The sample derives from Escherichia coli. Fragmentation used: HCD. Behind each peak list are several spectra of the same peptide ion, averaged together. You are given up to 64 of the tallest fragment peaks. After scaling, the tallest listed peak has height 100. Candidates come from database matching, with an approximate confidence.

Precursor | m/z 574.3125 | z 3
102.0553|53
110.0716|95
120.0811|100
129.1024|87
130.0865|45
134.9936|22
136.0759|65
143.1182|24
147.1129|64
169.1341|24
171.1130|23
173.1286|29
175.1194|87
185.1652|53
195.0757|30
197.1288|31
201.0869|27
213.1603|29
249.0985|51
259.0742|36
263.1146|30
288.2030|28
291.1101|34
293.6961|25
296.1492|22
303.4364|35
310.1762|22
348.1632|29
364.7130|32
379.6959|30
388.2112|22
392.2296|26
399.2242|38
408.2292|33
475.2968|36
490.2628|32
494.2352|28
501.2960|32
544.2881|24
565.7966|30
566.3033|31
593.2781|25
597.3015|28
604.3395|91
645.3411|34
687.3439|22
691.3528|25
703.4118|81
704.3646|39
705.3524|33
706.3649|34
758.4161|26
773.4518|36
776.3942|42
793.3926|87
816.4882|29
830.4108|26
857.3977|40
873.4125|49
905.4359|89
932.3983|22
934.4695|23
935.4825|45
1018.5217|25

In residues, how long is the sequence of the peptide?
It has 15 residues.

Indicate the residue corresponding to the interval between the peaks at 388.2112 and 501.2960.
The gap comes to 113.0848. The residue that fits is leucine or isoleucine (L/I), residue mass 113.0841.

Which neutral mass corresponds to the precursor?
(m/z − 1.00728) × 3 = 1719.916 Da.

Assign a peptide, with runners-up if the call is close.
1) HIHLINSLSLDETTK (prob. 99%)

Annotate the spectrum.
[(102.06, "Imm-E"), (110.07, "Imm-H"), (129.10, "y1-H2O"), (130.09, "y1-NH3"), (147.11, "y1"), (364.71, "b6++"), (388.21, "b3"), (399.22, "b7-H2O++"), (408.23, "b7++"), (501.30, "b4"), (593.28, "y5"), (706.36, "y6"), (793.39, "y7")]

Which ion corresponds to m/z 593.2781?
mz=593.2781; ion=y5; description=the last 5 residues (DETTK), charge 1+

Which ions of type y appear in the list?
y1, y5, y6 and y7.